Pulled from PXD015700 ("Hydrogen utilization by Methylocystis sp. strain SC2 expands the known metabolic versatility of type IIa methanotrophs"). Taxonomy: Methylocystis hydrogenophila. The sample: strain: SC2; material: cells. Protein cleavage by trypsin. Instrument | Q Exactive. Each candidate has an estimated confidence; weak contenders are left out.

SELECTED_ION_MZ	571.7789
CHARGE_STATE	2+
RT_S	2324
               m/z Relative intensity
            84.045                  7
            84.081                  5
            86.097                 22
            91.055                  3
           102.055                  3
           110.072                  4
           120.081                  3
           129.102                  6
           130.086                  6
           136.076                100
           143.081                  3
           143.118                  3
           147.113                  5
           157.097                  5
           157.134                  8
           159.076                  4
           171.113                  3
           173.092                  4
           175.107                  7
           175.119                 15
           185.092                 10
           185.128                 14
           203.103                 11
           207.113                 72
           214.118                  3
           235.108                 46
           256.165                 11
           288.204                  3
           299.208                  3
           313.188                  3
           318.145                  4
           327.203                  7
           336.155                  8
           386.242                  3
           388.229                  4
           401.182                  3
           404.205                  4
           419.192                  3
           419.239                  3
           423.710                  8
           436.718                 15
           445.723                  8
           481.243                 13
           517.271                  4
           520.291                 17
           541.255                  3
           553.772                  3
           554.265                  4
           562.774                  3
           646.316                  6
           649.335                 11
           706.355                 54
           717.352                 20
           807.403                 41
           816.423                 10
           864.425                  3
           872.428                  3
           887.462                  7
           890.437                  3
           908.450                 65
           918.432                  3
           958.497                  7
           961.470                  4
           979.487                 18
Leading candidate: YATTGETMLR
Reliability: 0.99
Modified residues: none | Chemical formula: C48H79N13O17S | Mass error: -0.4 ppm | Share of listed intensity explained: 74% | Backbone bonds with an ion: 9 of 9 | Measured neutral mass: 1141.543 Da | Order taken from the database: none
Ions assigned: 84.045 immonium E-H2O, 86.097 immonium L/I, 102.055 immonium E, 136.076 immonium Y, 159.076 int TG, 173.092 int AT, 175.107 int TT-CO, 175.119 y1, 185.092 int TT-H2O, 203.103 int TT, 207.113 a2, 235.108 b2, 288.204 y2, 318.145 b3-H2O, 336.155 b3, 404.205 y7++, 419.192 b4-H2O, 419.239 y3, 445.723 y8-H2O++, 481.243 y9-H2O++, 520.291 y4, 562.774 p-H2O++, 649.335 y5, 706.355 y6, 807.403 y7, 890.437 y8-H2O, 908.450 y8, 961.470 y9-H2O, 979.487 y9